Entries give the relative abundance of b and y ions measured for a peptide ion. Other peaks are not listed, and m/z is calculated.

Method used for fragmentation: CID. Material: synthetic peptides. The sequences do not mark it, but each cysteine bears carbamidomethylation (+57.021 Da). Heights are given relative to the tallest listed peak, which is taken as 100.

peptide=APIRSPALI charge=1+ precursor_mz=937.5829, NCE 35
866.546[6.9] = y8
806.488[100.0] = b8
769.493[12.4] = y7
693.404[22.2] = b7
656.409[42.6] = y6
622.367[2.9] = b6
525.314[51.0] = b5
500.308[8.0] = y5
438.282[69.6] = b4
413.276[7.9] = y4
316.223[0.3] = y3
282.181[7.1] = b3

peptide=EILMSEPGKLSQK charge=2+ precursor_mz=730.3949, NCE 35
1330.740[0.5] = y12
1313.677[5.3] = b12
1217.656[9.3] = y11
1185.618[3.7] = b11
1104.572[30.7] = y10
1098.586[8.1] = b10
985.502[3.3] = b9
973.531[58.9] = y9
886.499[18.2] = y8
857.407[0.9] = b8
800.386[0.6] = b7
757.457[100.0] = y7
703.333[15.3] = b6
665.874[15.2] = y12++
660.404[4.6] = y6
657.342[5.7] = b12++
609.332[67.8] = y11++
603.382[3.3] = y5
593.313[1.5] = b11++
574.291[2.8] = b5
552.790[19.8] = y10++
549.797[1.0] = b10++
493.255[0.7] = b9++
487.269[9.0] = y9++
487.258[9.0] = b4
475.287[10.3] = y4
379.232[1.4] = y7++
362.203[9.2] = y3
356.218[13.2] = b3
275.171[1.4] = y2
243.134[7.7] = b2

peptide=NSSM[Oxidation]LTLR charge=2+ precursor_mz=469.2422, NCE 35
823.434[4.2] = y7
763.365[3.5] = b7
736.402[100.0] = y6
650.281[20.2] = b6
649.370[36.8] = y5
549.234[8.9] = b5
502.335[26.3] = y4
436.150[7.6] = b4
412.221[34.2] = y7++
389.251[30.6] = y3
368.705[13.5] = y6++
325.189[3.7] = y5++
289.114[4.9] = b3
288.203[16.2] = y2
202.082[31.5] = b2
175.119[11.2] = y1

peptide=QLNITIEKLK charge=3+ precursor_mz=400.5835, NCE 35
940.546[0.1] = b8
844.550[0.3] = y7
812.451[0.3] = b7
731.466[2.5] = y6
683.409[0.7] = b6
630.419[25.8] = y5
570.325[3.2] = b5
536.342[7.7] = y9++
527.319[8.4] = b9++
517.334[27.2] = y4
479.800[50.1] = y8++
470.777[4.1] = b8++
469.277[5.3] = b4
422.779[18.5] = y7++
388.292[19.4] = y3
366.237[100.0] = y6++
356.193[6.5] = b3
315.713[17.9] = y5++
260.197[12.1] = y2
259.171[3.2] = y4++
242.150[4.9] = b2
194.650[3.9] = y3++
147.113[3.1] = y1

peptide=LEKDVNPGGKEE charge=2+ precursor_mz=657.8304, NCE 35
1201.570[0.6] = y11
1167.600[1.0] = b11
1072.527[15.4] = y10
1038.558[13.9] = b10
944.432[34.7] = y9
910.463[5.9] = b9
853.441[10.1] = b8
829.405[24.3] = y8
796.420[7.9] = b7
730.337[38.3] = y7
699.367[42.3] = b6
616.294[100.0] = y6
601.288[14.4] = y11++
585.324[29.5] = b5
584.304[57.1] = b11++
536.767[87.0] = y10++
519.783[5.1] = b10++
519.241[9.2] = y5
486.256[19.2] = b4
462.219[7.4] = y4
427.224[8.3] = b8++
415.206[0.4] = y8++
405.198[5.5] = y3
371.229[3.2] = b3
350.187[0.1] = b6++
308.650[0.5] = y6++
277.103[1.9] = y2
243.134[4.6] = b2

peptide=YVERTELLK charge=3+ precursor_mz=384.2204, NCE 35
891.457[0.5] = b7
778.373[0.2] = b6
759.472[0.1] = y6
649.330[0.1] = b5
603.371[0.6] = y5
548.283[0.3] = b4
502.774[0.6] = b8++
502.324[0.6] = y4
494.295[20.6] = y8++
444.761[100.0] = y7++
392.182[3.4] = b3
389.690[0.4] = b6++
373.281[2.9] = y3
325.169[0.2] = b5++
302.189[0.2] = y5++
274.645[0.5] = b4++
263.139[7.3] = b2
260.197[0.5] = y2
187.144[0.1] = y3++
147.113[1.7] = y1

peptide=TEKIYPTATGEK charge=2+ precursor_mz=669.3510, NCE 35
1191.589[5.7] = b11
1107.604[6.1] = y10
1062.547[1.1] = b10
1005.525[2.0] = b9
979.509[45.1] = y9
904.477[3.0] = b8
866.425[100.0] = y8
833.440[1.7] = b7
732.393[1.1] = b6
703.362[49.7] = y7
635.340[27.0] = b5
606.309[8.1] = y6
596.298[2.5] = b11++
554.306[45.4] = y10++
531.777[1.7] = b10++
505.262[4.3] = y5
503.266[1.3] = b9++
490.258[0.7] = y9++
472.277[44.4] = b4
452.742[0.8] = b8++
434.225[4.4] = y4
417.224[0.5] = b7++
359.193[12.2] = b3
352.185[1.1] = y7++
333.177[2.1] = y3
276.155[0.6] = y2
231.098[2.0] = b2